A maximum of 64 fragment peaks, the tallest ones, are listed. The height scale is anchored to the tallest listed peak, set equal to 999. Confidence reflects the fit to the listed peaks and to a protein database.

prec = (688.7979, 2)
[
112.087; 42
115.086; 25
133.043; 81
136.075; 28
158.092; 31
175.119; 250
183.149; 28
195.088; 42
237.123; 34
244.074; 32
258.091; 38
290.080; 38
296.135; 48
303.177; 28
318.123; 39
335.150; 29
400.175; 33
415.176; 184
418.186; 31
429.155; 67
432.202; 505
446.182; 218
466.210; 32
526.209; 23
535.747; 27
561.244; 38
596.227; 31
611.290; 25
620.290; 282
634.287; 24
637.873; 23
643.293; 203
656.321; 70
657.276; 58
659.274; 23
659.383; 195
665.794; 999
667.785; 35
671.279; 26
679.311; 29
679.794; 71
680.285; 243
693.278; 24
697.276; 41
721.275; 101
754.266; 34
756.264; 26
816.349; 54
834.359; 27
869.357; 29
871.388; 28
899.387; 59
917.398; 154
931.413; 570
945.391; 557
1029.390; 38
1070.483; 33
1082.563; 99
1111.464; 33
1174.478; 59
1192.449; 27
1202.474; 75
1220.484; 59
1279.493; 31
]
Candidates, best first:
1. (+27.99)-C(+57.02)TRPIC(+57.02)EPC(+57.02)R, 0.60
2. C(+57.02)T(+27.99)RPIC(+57.02)EPC(+57.02)R, 0.30
The site of the modification is ambiguous.
Precursor neutral mass: 1375.581 Da
Assignments for the leading candidate: imm R-NH3 (112.087) | imm C(cam) (133.043) | y1-NH3 (158.092) | y1 (175.119) | int PC(+57.02) (258.091) | b2 (290.080) | y2-NH3 (318.123) | y2 (335.150) | y3-NH3 (415.176) | a3 (418.186) | b3-NH3 (429.155) | y3 (432.202) | b3 (446.182) | y7^2 (466.210) | b4-NH3 (526.209) | y8-NH3^2 (535.747) | y4 (561.244) | b5 (656.321) | prec-H2O^2 (679.794) | prec-NH3^2 (680.285) | y5 (721.275) | b6 (816.349) | y6 (834.359) | a7 (917.398) | y7 (931.413) | b7 (945.391) | y8-NH3 (1070.483) | a9 (1174.478) | b9 (1202.474)

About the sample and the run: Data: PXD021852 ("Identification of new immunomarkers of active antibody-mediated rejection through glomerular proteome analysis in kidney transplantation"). Taxon: Homo sapiens. Digest: trypsin. Mass spectrometer: Orbitrap Fusion Lumos.